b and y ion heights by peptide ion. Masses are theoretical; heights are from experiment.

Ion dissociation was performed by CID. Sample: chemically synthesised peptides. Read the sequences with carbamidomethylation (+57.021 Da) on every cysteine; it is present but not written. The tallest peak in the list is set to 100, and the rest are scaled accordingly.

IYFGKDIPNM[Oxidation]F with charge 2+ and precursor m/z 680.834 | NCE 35
277.155 = 10 b2+
313.122 = 4 y2+
424.223 = 3 b3+
427.165 = 3 y3+
524.217 = 100 y4+
524.777 = 18 b9++
542.760 = 19 y9++
598.294 = 27 b10++
609.340 = 2 b5+
624.292 = 4 y10++
637.301 = 3 y5+
724.366 = 4 b6+
752.328 = 1 y6+
837.451 = 94 b7+
880.423 = 1 y7+
934.503 = 3 b8+
937.445 = 9 y8+
1048.546 = 3 b9+
1084.513 = 31 y9+

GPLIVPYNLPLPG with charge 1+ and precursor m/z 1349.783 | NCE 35
480.318 = 4 b5+
496.313 = 2 y5+
577.371 = 5 b6+
740.434 = 9 b7+
854.477 = 11 b8+
870.472 = 100 y8+
967.561 = 64 b9+
969.540 = 18 y9+
1064.614 = 4 b10+
1082.625 = 5 y10+
1177.698 = 89 b11+
1274.751 = 9 b12+

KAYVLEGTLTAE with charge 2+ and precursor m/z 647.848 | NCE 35
219.098 = 34 y2+
320.145 = 29 y3+
352.703 = 1 b6++
363.203 = 9 b3+
433.229 = 21 y4+
462.271 = 81 b4+
488.279 = 3 b9++
534.277 = 9 y5+
538.803 = 34 b10++
574.322 = 88 b11++
575.355 = 88 b5+
591.298 = 65 y6+
704.398 = 84 b6+
720.341 = 54 y7+
761.419 = 7 b7+
833.425 = 62 y8+
862.467 = 28 b8+
932.494 = 12 y9+
975.551 = 87 b9+
1076.599 = 100 b10+
1095.557 = 6 y10+
1147.636 = 56 b11+

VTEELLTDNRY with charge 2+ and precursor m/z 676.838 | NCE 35
338.182 = 4 y2+
452.225 = 19 y3+
459.209 = 9 b4+
567.252 = 39 y4+
572.293 = 28 b5+
576.780 = 5 y9++
586.301 = 62 b10++
627.304 = 4 y10++
668.300 = 100 y5+
685.377 = 9 b6+
781.384 = 47 y6+
786.424 = 9 b7+
894.468 = 17 y7+
901.451 = 9 b8+
1015.494 = 2 b9+
1023.511 = 8 y8+
1152.553 = 8 y9+
1171.595 = 4 b10+
1253.601 = 1 y10+

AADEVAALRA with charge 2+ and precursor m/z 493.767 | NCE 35
246.156 = 13 y2+
258.108 = 2 b3+
359.240 = 11 y3+
387.151 = 5 b4+
422.730 = 3 y8++
430.277 = 16 y4+
449.243 = 100 b9++
458.248 = 6 y9++
486.219 = 10 b5+
501.314 = 34 y5+
557.257 = 11 b6+
600.383 = 13 y6+
628.294 = 8 b7+
729.425 = 3 y7+
741.378 = 13 b8+
844.452 = 6 y8+

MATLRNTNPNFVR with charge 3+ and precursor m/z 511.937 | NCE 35
175.119 = 7 y1+
203.085 = 10 b2+
274.187 = 3 y2+
304.133 = 2 b3+
316.679 = 69 y5++
373.701 = 5 y6++
394.708 = 6 b7++
417.217 = 1 b4+
421.256 = 18 y3+
424.225 = 3 y7++
451.729 = 24 b8++
481.246 = 4 y8++
500.256 = 70 b9++
535.299 = 8 y4+
557.277 = 4 b10++
559.297 = 16 y9++
573.318 = 1 b5+
615.839 = 16 y10++
630.811 = 2 b11++
632.352 = 100 y5+
666.363 = 80 y11++
687.361 = 3 b6+
701.881 = 37 y12++
746.394 = 6 y6+
788.408 = 3 b7+
902.451 = 19 b8+

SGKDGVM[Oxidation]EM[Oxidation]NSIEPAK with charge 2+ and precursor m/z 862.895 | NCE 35
315.203 = 67 y3+
388.183 = 42 b4+
444.245 = 17 y4+
445.204 = 8 b5+
544.273 = 33 b6+
591.263 = 8 y10++
644.361 = 8 y6+
691.308 = 8 b7+
758.404 = 25 y7+
789.842 = 17 b15++
790.868 = 33 y14++
820.351 = 17 b8+
905.440 = 17 y8+
1034.482 = 25 y9+
1181.518 = 42 y10+
1281.545 = 33 b12+
1337.608 = 42 y12+
1410.588 = 100 b13+
1452.635 = 33 y13+

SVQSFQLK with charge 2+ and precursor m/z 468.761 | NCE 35
147.113 = 3 y1+
187.108 = 30 b2+
260.197 = 5 y2+
315.166 = 16 b3+
375.711 = 93 y6++
388.255 = 4 y3+
402.198 = 4 b4+
425.245 = 2 y7++
535.324 = 8 y4+
549.267 = 2 b5+
622.356 = 45 y5+
677.325 = 3 b6+
750.414 = 100 y6+
790.409 = 5 b7+

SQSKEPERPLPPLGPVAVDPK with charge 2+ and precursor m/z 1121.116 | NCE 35
560.267 = 2 b5+
856.970 = 1 b16++
892.489 = 3 b17++
942.464 = 5 b8+
999.536 = 100 b19++
1048.063 = 2 b20++
1089.630 = 3 y11+
1152.601 = 6 b10+
1459.790 = 2 b13+
1516.812 = 1 b14+
1681.964 = 1 y16+
1998.065 = 4 b19+

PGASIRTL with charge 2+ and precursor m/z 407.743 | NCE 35
132.102 = 2 y1+
155.081 = 39 b2+
226.119 = 26 b3+
233.150 = 4 y2+
291.672 = 9 b6++
295.187 = 10 y5++
313.151 = 9 b4+
330.706 = 4 y6++
342.195 = 20 b7++
389.251 = 22 y3+
426.235 = 3 b5+
502.335 = 28 y4+
582.336 = 6 b6+
589.367 = 58 y5+
660.404 = 65 y6+
683.383 = 3 b7+
717.425 = 100 y7+